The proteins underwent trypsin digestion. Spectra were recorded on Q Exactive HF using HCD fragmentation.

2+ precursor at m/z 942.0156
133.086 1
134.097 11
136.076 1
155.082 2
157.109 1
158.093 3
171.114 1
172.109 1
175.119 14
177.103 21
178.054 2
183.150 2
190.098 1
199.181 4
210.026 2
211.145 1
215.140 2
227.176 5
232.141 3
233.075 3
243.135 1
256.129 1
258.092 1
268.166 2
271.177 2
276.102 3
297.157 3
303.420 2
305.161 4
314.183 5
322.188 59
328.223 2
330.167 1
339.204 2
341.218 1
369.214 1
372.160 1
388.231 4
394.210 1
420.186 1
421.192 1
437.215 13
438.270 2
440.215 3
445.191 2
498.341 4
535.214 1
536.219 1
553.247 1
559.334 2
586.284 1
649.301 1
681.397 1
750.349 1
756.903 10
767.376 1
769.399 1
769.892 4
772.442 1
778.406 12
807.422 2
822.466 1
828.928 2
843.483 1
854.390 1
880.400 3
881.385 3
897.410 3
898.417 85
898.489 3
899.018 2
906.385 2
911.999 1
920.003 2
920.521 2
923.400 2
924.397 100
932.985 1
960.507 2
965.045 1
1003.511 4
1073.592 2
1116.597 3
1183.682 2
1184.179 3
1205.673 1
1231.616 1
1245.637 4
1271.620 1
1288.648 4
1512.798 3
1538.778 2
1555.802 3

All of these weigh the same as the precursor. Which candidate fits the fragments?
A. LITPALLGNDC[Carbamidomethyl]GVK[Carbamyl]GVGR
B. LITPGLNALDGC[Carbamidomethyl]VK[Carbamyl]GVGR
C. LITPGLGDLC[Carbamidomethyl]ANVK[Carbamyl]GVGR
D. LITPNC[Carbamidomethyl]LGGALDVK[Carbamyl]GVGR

Candidate C. Tally of matched b and y ions: 9 for A, 10 for B, 15 for C and 9 for D.

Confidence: probable, 90%
Fragment assignments:
* 157.11 = y1-H2O
* 158.09 = y1-NH3
* 175.12 = y1
* 199.18 = a2
* 227.18 = b2
* 232.14 = y2
* 314.18 = y3-NH3
* 328.22 = b3
* 388.23 = y4
* 559.33 = y5
* 769.40 = y15-H2O++
* 769.89 = y15-NH3++
* 772.44 = y7
* 778.41 = y15++
* 828.93 = y16++
* 843.48 = y8
* 1003.51 = y9
* 1116.60 = y10
* 1231.62 = y11
* 1271.62 = y12-NH3
* 1288.65 = y12
* 1538.78 = y15-NH3
* 1555.80 = y15